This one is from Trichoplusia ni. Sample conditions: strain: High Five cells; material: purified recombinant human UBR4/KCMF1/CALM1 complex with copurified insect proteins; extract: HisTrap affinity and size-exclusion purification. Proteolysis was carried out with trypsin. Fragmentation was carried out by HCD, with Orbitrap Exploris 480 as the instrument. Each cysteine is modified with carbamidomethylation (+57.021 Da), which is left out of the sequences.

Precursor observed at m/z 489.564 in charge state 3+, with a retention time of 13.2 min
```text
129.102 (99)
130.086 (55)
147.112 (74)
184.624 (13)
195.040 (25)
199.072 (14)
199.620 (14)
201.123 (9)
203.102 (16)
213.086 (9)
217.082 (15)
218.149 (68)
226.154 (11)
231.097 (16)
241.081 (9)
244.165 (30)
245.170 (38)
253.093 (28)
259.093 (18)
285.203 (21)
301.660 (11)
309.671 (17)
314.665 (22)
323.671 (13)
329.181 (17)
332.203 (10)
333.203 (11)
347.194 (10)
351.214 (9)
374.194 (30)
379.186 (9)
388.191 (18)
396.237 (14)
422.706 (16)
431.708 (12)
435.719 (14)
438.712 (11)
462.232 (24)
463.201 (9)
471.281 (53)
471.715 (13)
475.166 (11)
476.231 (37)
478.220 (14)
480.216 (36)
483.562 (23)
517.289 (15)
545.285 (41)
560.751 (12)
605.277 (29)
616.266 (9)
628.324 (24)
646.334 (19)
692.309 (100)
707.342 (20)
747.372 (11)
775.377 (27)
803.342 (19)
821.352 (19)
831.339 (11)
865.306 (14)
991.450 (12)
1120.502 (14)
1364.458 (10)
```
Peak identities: {"147.112": "y1+", "218.149": "y2+", "347.194": "y3+", "476.231": "y4+", "605.277": "y5+", "692.309": "y6+", "821.352": "y7+", "285.203": "b2+", "545.285": "b4+", "646.334": "b5+", "323.671": "b5++", "775.377": "b6+", "388.191": "b6++", "431.708": "b7++", "991.450": "b8+", "1120.502": "b9+", "560.751": "b9++", "129.102": "y1-H2O+", "130.086": "y1-NH3+", "201.123": "y2-NH3+", "329.181": "y3-H2O+", "803.342": "y7-H2O+", "199.620": "b3-H2O++", "628.324": "b5-H2O+", "314.665": "b5-H2O++", "379.186": "b6-H2O++", "422.706": "b7-H2O++", "616.266": "b10-H2O++", "517.289": "a4+", "483.562": "p-H2O+++", "199.072": "int. ES-H2O", "203.102": "int. ET-CO", "213.086": "int. ET-H2O", "217.082": "int. ES", "231.097": "int. ET", "241.081": "int. EE-H2O", "259.093": "int. EE", "475.166": "int. ESEE"}
Suggested sequence: RKMETESEEEAK
Reliability: confident, 99%
Other candidates: none found
Modifications: none
Monoisotopic mass: 1465.6719 Da
Matched intensity: 67%
Protein match: Pseudouridylate synthase 7 homolog (LOC113495350, A0A7E5VNC8)
Position in protein: 742-753
Protein's organism: Trichoplusia ni
Measured neutral mass: 1465.670 Da
Order not fixed by the main ion series: R1-K2, M3-E4